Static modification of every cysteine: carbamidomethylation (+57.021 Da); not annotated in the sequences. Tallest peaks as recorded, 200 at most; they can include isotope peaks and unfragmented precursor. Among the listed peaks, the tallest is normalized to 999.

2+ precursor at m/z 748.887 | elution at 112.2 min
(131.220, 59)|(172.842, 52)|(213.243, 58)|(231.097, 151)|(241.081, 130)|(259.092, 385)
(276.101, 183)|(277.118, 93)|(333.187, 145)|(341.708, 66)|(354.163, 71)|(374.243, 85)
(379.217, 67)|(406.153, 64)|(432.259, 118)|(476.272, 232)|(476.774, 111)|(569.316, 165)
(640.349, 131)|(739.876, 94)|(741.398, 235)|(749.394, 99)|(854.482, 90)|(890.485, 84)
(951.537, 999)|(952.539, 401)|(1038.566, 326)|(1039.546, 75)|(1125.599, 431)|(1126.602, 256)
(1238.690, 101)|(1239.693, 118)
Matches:
1. EELSSPLTAHVTGR (confidence 99%)
Elemental formula: C63H105N19O23
Calculated mass: 1495.7631 Da
Intensity explained: 83%
Bond coverage: 10 of 13
From protein: Retinoid isomerohydrolase (RPE65, Q16518)
Protein positions: 20-33
Organism: Homo sapiens
Precursor neutral mass: 1495.759 Da
Stretches of unproven order: T12-R14
Assignments:
333.187: y3 +TGR
432.259: y4 +V
569.316: y5 +H
640.349: y6 +A
741.398: y7 +T
854.482: y8 +L
951.537: y9 +P
476.272: y9(2+)
1038.566: y10 +S
1125.599: y11 +S
1238.690: y12 +L
259.092: b2 +EE
241.081: b2-H2O
354.163: b3-H2O
231.097: a2
739.876: precursor-H2O(2+)
476.774: y9(2+) M+1
952.539: y9 M+1
1126.602: y11 M+1
1239.693: y12 M+1

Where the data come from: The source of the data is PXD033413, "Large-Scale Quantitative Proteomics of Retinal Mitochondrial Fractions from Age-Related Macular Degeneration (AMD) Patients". Sample: Homo sapiens. Conditions of this sample: material: retinal pigment epithelium, organelle-enriched fraction; clinical group: early AMD (Minnesota Grading System stage 2). Cleaved with trypsin. Data acquired on Orbitrap Fusion Lumos.